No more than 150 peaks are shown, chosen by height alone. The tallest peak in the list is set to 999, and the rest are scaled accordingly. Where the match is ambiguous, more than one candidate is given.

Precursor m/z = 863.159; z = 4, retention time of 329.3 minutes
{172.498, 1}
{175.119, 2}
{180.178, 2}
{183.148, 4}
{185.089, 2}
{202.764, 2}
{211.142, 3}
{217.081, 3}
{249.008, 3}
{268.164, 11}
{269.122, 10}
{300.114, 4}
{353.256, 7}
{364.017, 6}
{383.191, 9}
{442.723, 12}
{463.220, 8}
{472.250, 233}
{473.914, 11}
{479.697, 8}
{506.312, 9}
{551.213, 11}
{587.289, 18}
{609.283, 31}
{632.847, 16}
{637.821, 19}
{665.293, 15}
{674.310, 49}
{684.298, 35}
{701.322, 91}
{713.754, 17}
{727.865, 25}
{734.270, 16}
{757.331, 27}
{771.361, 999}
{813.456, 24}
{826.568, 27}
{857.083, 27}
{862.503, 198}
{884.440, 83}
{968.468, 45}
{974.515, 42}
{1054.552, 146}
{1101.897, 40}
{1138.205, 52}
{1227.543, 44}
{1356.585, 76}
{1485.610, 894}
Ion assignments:
175.119,y1 +R
472.250,y4 +PAE
674.310,y6 +SD
771.361,y7 +P
884.440,y8 +L
442.723,y8++
1054.552,y10 +GL
632.847,y12++ +PL
217.081,b2 +SE
1485.610,b12
183.148,int. PL-CO
211.142,int. PL
268.164,int. PLG
269.122,int. PGN
383.191,int. DPLG
Matches:
* SEDFNTLRDDYEPGNLGFDPLGLLPSDPAER: 90%
PTMs: none
Chemical formula: C151H225N39O54
Calculated monoisotopic mass: 3448.6059 Da
Explained intensity: 72%
Cleavages seen: 9 of 30
Protein match: Chlorophyll a-b binding protein, chloroplastic (LOC112286823, A9TED6)
Protein positions: 172-202
Organism: Physcomitrium patens
Precursor neutral mass: 3448.607 Da
Residues the ladder does not order: S1-E2, D3-E12, P13-D19, P20-L21, G22-L23, S26-D27, P28-E30

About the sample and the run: Taxonomy: Physcomitrium patens. Digestion: trypsin. The mass spectrometer used for acquisition was LTQ Orbitrap Velos.